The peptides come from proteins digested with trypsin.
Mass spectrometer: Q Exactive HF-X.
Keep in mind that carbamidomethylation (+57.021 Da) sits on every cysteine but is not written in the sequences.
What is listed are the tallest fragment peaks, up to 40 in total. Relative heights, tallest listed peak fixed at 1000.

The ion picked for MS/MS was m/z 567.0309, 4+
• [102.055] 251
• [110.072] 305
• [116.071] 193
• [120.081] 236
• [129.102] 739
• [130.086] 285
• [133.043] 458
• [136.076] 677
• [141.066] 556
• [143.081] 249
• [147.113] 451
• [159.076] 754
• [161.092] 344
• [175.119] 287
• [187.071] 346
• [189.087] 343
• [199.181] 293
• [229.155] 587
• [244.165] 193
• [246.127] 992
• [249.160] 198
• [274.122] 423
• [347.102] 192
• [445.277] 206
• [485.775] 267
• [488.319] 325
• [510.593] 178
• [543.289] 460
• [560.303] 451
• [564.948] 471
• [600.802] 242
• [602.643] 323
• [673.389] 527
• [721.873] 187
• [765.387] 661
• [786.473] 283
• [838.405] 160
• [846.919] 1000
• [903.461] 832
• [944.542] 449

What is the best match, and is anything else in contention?
GECIIYSNKDDRPNDLSLR
Conf.: confident

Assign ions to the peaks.
y1 175.119
y4 488.319
y8(2+) 485.775
y9(2+) 543.289
y10(2+) 600.802
y12(2+) 721.873
y13(2+) 765.387
y13(3+) 510.593
y14(2+) 846.919
y14(3+) 564.948
y15(2+) 903.461
y15(3+) 602.643
b2 187.071
b3 347.102
y14-NH3(2+) 838.405
a2 159.076
int(CI-CO) 246.127
int(CI) 274.122
imm E 102.055
imm C(cam) 133.043
imm Y 136.076

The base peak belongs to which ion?
The ion at m/z 846.919 is y14(2+), corresponding to the last 14 residues (YSNKDDRPNDLSLR), charge 2+.

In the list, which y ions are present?
y1, y4, y8, y9, y10, y12, y13, y14 and y15.

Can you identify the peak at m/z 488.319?
The m/z 488.319 peak is y4, meaning the last 4 residues (LSLR), charge 1+.